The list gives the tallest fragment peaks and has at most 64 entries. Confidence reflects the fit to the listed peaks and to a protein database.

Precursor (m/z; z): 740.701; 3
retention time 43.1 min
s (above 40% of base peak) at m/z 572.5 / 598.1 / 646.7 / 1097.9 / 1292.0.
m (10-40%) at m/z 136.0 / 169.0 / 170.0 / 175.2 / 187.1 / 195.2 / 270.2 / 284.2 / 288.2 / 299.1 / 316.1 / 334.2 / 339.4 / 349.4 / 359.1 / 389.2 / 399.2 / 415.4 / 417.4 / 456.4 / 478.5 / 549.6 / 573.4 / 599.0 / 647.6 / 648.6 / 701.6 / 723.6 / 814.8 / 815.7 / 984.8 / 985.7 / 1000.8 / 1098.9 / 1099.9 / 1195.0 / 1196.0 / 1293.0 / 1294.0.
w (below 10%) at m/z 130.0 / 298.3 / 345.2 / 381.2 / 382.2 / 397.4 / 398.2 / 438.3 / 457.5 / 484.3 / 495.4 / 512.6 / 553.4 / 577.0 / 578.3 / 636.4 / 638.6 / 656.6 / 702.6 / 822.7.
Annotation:
- y6, 572.5
- y7 +E, 701.6
- y8 +I, 814.8
- y10 +GE, 1000.8
- y11 +P, 1097.9
- y11^2+, 549.6
- y12 +P, 1195.0
- y12^2+, 598.1
- y13 +P, 1292.0
- y13^2+, 646.7
- b2 +(ac)-SG, 187.1
- b4 +ET, 417.4
- b3-H2O, 298.3
- b5-H2O, 456.4
- y6 isotope, 573.4
- y7 isotope, 702.6
- y8 isotope, 815.7
- y11 isotope, 1098.9
- y12 isotope, 1196.0
- y13 isotope, 1293.0
Top candidate: (ac)-SGETGPTSVAPPPGEIEPGSGVR
Confidence: near certain
Modified residues: acetylation on the N-terminus
Elemental formula: C94H150N26O36
Explained intensity: 55%
Precursor neutral mass: 2219.081 Da
Order not shown by the fragments: S1-G2, E3-T4, G5-A10, G14-E15, P18-R23

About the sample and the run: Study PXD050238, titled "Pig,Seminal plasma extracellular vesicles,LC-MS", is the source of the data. Sample origin: Sus scrofa domesticus. Sample conditions: strain: Yorkshire; material: seminal plasma extracellular vesicles; extract: ultracentrifugation-isolated vesicles, urea lysis, FASP trypsin digest. Protease for the digest: trypsin. Peptides were fragmented with HCD and the spectra were recorded on Orbitrap Fusion. MS2 resolution: low (0.5 m/z tolerance).